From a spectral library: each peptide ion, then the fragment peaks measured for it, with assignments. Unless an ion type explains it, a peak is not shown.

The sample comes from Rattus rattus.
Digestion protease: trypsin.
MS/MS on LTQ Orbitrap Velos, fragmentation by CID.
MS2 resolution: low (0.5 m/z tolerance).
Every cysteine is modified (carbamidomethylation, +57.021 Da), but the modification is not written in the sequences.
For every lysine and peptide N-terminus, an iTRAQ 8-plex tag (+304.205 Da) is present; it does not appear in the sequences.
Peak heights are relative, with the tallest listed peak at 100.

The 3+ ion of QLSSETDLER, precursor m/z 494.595
1) pic 175.10 / 5 [y1]
2) pic 217.14 / 9 [b1++]
3) pic 273.81 / 14 [b2++]
4) pic 304.29 / 9 [y2]
5) pic 317.34 / 36 [y5++]
6) pic 416.43 / 33 [b5-H2O++ or y7-H2O++]
7) pic 425.42 / 21 [y7++ or b5++]
8) pic 433.34 / 100 [b1]
9) pic 434.34 / 12 [b1 isotope]
10) pic 468.83 / 8 [y8++]
11) pic 516.35 / 9 [y9-H2O++]
12) pic 518.32 / 3 [a2]
13) pic 524.40 / 3 [b7-H2O++]
14) pic 525.43 / 9 [y9++]
15) pic 532.27 / 24 [y4]
16) pic 546.34 / 58 [b2]
17) pic 547.34 / 9 [b2 isotope]
18) pic 633.34 / 67 [y5]
19) pic 634.39 / 16 [y5 isotope]
20) pic 645.39 / 4 [b9-H2O++]
21) pic 654.51 / 7 [b9++]
22) pic 720.43 / 5 [b4]
23) pic 744.39 / 9 [y6-H2O]
24) pic 762.41 / 12 [y6]
25) pic 763.42 / 4 [y6 isotope]
26) pic 831.42 / 18 [b5-H2O or y7-H2O]
27) pic 849.46 / 19 [y7 or b5]
28) pic 936.50 / 6 [y8]
Match probability: 99%

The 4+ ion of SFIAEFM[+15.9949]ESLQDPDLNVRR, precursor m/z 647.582
1) pic 329.43 / 8 [y5++]
2) pic 362.50 / 11 [b4++]
3) pic 392.36 / 6 [b1]
4) pic 435.52 / 51 [y7++]
5) pic 493.03 / 22 [y8++]
6) pic 500.54 / 16 [b6++]
7) pic 521.39 / 14 [b2-H2O]
8) pic 530.54 / 10 [y13+++]
9) pic 539.37 / 49 [b2]
10) pic 540.32 / 9 [b2 isotope]
11) pic 557.07 / 36 [y9++]
12) pic 579.68 / 51 [y14+++]
13) pic 613.55 / 34 [y10++]
14) pic 652.48 / 45 [b3]
15) pic 653.50 / 12 [b3 isotope]
16) pic 657.15 / 58 [y11++]
17) pic 682.06 / 8 [b9++]
18) pic 721.70 / 93 [y12++]
19) pic 723.55 / 42 [b4]
20) pic 724.57 / 12 [b4 isotope]
21) pic 785.93 / 6 [y13-H2O++]
22) pic 795.21 / 100 [y13++]
23) pic 852.61 / 74 [b5]
24) pic 853.60 / 25 [b5 isotope]
25) pic 868.78 / 69 [y14++]
26) pic 933.36 / 38 [y15++]
27) pic 968.85 / 35 [y16++]
28) pic 999.61 / 21 [b6]
29) pic 1000.66 / 9 [b6 isotope]
Match probability: 99%

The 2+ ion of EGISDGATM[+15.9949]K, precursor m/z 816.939
1) pic 434.29 / 99 [b1]
2) pic 451.37 / 48 [y1]
3) pic 491.33 / 49 [b2]
4) pic 576.35 / 46 [a3]
5) pic 591.39 / 54 [y9-H2O++]
6) pic 598.36 / 19 [y2]
7) pic 604.41 / 90 [b3]
8) pic 681.48 / 51 [y3-H2O]
9) pic 691.32 / 31 [b4]
10) pic 699.51 / 25 [y3]
11) pic 788.45 / 46 [b5-H2O]
12) pic 789.54 / 21 [b5-H2O isotope]
13) pic 827.54 / 100 [y5]
14) pic 828.62 / 25 [y5 isotope]
15) pic 934.54 / 48 [b7]
16) pic 935.49 / 17 [b7 isotope]
17) pic 1017.63 / 25 [b8-H2O]
18) pic 1029.58 / 55 [y7]
19) pic 1030.64 / 21 [y7 isotope]
20) pic 1035.60 / 17 [b8]
21) pic 1199.67 / 82 [y9]
22) pic 1200.70 / 36 [y9 isotope]
Match probability: 99%

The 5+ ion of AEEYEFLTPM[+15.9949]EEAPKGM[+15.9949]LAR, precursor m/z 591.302
1) pic 376.32 / 22 [b1]
2) pic 505.29 / 20 [b2]
3) pic 546.96 / 100 [y7++]
4) pic 556.21 / 25 [y12+++]
5) pic 563.34 / 6 [y5]
6) pic 634.38 / 33 [b3]
7) pic 635.46 / 11 [b3 isotope]
8) pic 711.61 / 10 [y10++]
9) pic 719.70 / 12 [y16+++]
10) pic 797.50 / 7 [b4]
11) pic 886.66 / 20 [b12-H2O++]
12) pic 926.46 / 10 [b5]
Match probability: 99%